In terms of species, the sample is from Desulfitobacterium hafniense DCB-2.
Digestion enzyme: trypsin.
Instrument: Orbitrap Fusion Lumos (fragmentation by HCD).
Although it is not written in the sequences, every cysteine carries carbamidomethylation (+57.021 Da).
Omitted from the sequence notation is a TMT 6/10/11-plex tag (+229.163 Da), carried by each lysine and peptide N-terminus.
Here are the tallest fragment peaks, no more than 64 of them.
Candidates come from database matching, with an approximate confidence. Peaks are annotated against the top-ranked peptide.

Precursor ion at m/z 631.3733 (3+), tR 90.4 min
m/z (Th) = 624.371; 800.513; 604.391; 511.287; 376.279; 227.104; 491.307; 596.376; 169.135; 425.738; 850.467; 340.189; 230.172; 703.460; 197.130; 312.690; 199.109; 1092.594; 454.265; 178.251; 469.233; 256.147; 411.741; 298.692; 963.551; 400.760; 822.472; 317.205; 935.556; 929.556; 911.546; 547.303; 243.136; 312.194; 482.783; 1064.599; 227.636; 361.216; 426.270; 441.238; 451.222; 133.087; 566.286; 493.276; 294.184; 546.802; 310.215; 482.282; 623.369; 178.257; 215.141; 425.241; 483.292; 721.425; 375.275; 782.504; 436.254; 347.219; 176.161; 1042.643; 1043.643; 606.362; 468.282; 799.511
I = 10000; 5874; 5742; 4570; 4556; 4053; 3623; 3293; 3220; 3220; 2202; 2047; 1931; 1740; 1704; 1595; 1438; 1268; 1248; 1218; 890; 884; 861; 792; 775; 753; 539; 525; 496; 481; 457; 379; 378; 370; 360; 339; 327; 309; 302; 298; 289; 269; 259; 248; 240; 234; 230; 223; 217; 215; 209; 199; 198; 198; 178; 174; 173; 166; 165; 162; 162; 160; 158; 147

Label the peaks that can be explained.
624.371	b4
800.513	y5
604.391	y3
511.287	b3
376.279	y1
227.104	internal PE
491.307	y2
596.376	a4
169.135	internal PV-CO
425.738	b6²⁺
850.467	b6
340.189	internal LPE
230.172	tag ion
703.460	y4
197.130	internal PV
312.690	b4²⁺
199.109	internal PE-CO
1092.594	b8
454.265	b2
469.233	internal PELE
256.147	b3²⁺
963.551	b7
400.760	y5²⁺
822.472	a6
317.205	b1
935.556	a7
929.556	y6
911.546	y6-H2O
243.136	internal EL
1064.599	a8
227.636	b2²⁺
361.216	b5²⁺
426.270	a2
566.286	internal PELEP
493.276	b3-H2O
294.184	y3-NH3²⁺
546.802	b8²⁺
310.215	internal PVL
482.282	b7²⁺
215.141	internal EL-CO
425.241	internal PVLD
483.292	a3
721.425	b5
782.504	y5-H2O
436.254	b2-H2O
1042.643	y7
1043.643	y7 M+1
606.362	b4-H2O

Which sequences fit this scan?
SHGLPELEPVLDK
Assignment confidence: 99%

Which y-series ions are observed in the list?
y1, y2, y3, y4, y5, y6 and y7.